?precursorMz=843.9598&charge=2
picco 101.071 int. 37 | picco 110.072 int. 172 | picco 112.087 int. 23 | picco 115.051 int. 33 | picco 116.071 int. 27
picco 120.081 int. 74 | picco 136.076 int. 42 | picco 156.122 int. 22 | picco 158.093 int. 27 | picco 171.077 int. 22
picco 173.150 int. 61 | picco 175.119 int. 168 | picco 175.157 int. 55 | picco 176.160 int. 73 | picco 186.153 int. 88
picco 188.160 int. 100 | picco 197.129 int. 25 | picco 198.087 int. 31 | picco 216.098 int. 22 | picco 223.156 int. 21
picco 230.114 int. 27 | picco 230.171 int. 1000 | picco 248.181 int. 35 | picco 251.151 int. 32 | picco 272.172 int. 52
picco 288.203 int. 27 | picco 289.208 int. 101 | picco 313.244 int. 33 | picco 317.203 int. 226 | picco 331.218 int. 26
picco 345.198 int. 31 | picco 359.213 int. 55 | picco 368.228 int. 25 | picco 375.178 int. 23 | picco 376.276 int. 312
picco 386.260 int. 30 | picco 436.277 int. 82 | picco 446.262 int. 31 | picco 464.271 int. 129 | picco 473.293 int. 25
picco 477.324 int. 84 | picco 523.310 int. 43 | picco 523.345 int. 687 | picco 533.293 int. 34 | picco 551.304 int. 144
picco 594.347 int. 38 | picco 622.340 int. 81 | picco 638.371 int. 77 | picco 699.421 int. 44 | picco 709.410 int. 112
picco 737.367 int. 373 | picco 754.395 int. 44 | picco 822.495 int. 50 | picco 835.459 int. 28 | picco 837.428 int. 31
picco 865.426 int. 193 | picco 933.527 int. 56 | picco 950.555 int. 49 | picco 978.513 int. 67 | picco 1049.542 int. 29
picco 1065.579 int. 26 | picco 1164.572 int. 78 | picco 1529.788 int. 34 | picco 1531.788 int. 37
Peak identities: {"376.276": "y1", "523.345": "y2", "638.371": "y3", "709.410": "y4", "822.495": "y5", "950.555": "y6", "1065.579": "y7", "533.293": "y7 2+", "317.203": "b1", "464.271": "b2", "551.304": "b3", "622.340": "b4", "737.367": "b5", "865.426": "b6", "978.513": "b7", "1049.542": "b8", "1164.572": "b9", "933.527": "y6-NH3", "446.262": "b2-H2O", "289.208": "a1", "436.277": "a2", "523.310": "a3", "594.347": "a4", "837.428": "a6", "101.071": "imm. Q", "120.081": "imm. F", "230.171": "tag ion"}
Possible sequences:
* [+229.1629]-SFSADQIADFK[+229.1629], probability 99%
Modified residues: a TMT 6/10/11-plex tag on the N-terminus and a TMT 6/10/11-plex tag on K11; Elemental formula: C71[13C]8H121N15[15N]2O23; Backbone bonds with an ion: 10 of 10; Neutral mass: 1685.905 Da; Residues the ladder does not order: none

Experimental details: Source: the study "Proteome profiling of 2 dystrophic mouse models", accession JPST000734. Organism: Mus musculus. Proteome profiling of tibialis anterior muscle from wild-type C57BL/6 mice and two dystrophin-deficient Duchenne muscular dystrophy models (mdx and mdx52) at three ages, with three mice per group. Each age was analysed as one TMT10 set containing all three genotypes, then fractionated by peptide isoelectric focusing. Sample details: strain: C57BL/6 background; material: tibialis anterior muscle; health: mixed: healthy and Duchenne muscular dystrophy models; time: 16 weeks of age; multiplexed genotypes: wild type, mdx, mdx52 (3 mice each); fraction: IEF fraction 30. Proteolytic enzyme: trypsin. Spectra from Q Exactive, fragmentation method HCD.